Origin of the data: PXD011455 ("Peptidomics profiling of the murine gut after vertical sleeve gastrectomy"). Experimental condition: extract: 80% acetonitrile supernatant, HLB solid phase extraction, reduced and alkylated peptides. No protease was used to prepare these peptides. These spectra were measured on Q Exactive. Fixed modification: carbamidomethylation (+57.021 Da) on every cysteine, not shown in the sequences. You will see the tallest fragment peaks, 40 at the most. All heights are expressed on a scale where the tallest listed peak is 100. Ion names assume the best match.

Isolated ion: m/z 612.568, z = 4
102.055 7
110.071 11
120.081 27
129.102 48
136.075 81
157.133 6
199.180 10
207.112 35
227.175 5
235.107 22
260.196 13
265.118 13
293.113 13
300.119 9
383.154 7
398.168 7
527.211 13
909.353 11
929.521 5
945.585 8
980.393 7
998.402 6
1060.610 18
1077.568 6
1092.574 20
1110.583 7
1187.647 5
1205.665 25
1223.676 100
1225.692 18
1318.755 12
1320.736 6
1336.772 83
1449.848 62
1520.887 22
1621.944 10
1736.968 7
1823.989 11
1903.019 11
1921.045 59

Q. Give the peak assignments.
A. 260.196 y2; 945.585 y8; 1060.610 y9; 1223.676 y10; 1336.772 y11; 1449.848 y12; 1520.887 y13; 1621.944 y14; 1736.968 y15; 1823.989 y16; 1921.045 y17; 235.107 b2; 398.168 b3; 527.211 b4; 998.402 b9; 1205.665 y10-H2O; 1318.755 y11-H2O; 1903.019 y17-H2O; 909.353 b8-H2O; 980.393 b9-H2O; 207.112 a2; 199.180 internal LL-CO; 227.175 internal LL; 265.118 internal YE-CO; 293.113 internal YE; 300.119 internal PSD; 102.055 immonium E; 136.075 immonium Y

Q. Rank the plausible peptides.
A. {"YAYEPSDTALLYDNMKKALKL": "99%"}

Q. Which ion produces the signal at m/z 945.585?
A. m/z 945.585: y8, the last 8 residues (NMKKALKL), charge 1+.

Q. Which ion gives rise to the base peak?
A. m/z 1223.676 is identified as y10, representing the last 10 residues (YDNMKKALKL), charge 1+.

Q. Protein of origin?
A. Anterior gradient protein 2 homolog (Agr2, O88312), residues 150 to 170.

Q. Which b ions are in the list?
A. b2, b3, b4 and b9.